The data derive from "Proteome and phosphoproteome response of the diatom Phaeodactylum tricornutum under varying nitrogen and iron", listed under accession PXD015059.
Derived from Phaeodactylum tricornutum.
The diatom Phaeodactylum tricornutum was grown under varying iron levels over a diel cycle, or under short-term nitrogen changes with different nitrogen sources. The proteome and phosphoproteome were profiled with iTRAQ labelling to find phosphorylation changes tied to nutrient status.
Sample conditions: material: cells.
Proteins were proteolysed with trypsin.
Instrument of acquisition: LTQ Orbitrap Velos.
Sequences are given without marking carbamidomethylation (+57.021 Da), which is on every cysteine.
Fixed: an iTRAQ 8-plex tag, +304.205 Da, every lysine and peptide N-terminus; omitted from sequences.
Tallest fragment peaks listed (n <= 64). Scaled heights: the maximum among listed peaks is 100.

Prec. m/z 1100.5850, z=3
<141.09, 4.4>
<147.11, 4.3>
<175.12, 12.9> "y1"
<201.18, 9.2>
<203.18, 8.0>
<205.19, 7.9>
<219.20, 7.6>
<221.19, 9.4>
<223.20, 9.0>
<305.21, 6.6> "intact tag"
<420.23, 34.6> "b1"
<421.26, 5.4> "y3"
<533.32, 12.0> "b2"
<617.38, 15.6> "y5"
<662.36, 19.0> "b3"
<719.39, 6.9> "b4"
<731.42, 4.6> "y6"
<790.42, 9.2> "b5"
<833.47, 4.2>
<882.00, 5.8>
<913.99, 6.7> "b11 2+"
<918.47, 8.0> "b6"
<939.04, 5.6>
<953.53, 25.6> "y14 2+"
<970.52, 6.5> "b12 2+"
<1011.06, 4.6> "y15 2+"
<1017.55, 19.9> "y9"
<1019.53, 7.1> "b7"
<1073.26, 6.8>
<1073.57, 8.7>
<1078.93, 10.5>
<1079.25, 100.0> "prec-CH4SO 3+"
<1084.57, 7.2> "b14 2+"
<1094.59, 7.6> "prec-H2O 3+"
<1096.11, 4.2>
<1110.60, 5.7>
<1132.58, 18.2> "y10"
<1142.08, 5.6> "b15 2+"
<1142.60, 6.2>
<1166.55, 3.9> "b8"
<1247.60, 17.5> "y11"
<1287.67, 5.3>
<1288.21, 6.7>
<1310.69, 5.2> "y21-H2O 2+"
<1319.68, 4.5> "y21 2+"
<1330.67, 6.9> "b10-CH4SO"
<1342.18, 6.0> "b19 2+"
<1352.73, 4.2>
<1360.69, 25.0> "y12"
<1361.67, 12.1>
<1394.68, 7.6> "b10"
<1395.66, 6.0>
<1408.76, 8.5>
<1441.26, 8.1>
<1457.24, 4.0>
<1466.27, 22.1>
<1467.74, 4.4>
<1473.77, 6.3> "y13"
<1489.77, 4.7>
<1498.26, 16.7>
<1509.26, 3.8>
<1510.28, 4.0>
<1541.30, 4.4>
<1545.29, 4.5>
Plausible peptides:
#1 DLEGAQTM[Oxidation]IDKIIDDTNANPVFVR - confident, 99%
Chemical formula: C129[13C]14H235N37[15N]2O47S | Cleavages seen: 19 of 23 | Protein match: Plant heme peroxidase family profile domain-containing protein (PTTT1_LOCUS40768, A0A8J9TAI0) | Observed mass: 3298.733 Da